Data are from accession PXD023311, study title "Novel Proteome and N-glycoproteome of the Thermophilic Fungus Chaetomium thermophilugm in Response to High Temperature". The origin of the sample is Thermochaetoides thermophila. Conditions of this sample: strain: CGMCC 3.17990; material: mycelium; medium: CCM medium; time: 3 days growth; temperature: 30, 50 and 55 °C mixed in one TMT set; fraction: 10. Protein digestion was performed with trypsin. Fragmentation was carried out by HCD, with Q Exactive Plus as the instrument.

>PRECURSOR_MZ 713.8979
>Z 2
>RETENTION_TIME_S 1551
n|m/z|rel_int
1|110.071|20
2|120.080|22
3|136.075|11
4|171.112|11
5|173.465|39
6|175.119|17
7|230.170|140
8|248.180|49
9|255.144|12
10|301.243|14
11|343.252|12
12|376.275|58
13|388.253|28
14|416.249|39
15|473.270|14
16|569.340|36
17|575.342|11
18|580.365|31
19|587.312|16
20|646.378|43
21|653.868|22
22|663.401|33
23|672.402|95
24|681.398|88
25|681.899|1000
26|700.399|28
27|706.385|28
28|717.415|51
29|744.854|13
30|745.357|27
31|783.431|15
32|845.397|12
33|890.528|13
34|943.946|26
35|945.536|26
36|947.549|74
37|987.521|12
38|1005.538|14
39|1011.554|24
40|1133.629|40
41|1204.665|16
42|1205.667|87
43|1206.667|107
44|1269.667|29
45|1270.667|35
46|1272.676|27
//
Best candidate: (tmt)-WGGGIM(ox)GFK(tmt), 90%
Molecular formula: C61[13C]8H105N13[15N]2O15S
Calculated mass: 1425.7844 Da
Share of listed intensity explained: 64%
Bond coverage: 6 of 8
Source protein: 60S ribosomal protein L8 (CTHT_0042550, G0SAJ9)
Position in protein: 236-244
Taxon: Chaetomium thermophilum
Measured neutral mass: 1425.781 Da
Residues whose order the peaks leave open: G7-F8
Peak identities: p-CH4SO^2 at 681.899, intact tag at 230.170, a5 at 672.402, y8-CH4SO at 947.549, y1 at 376.275, b1 at 416.249, y4-CH4SO at 663.401, y3 at 580.365, a1 at 388.253, b5 at 700.399, y8 at 1011.554, immonium F at 120.080, b4 at 587.312, b6-CH4SO at 783.431, b2 at 473.270, y7-CH4SO at 890.528, b8-CH4SO at 987.521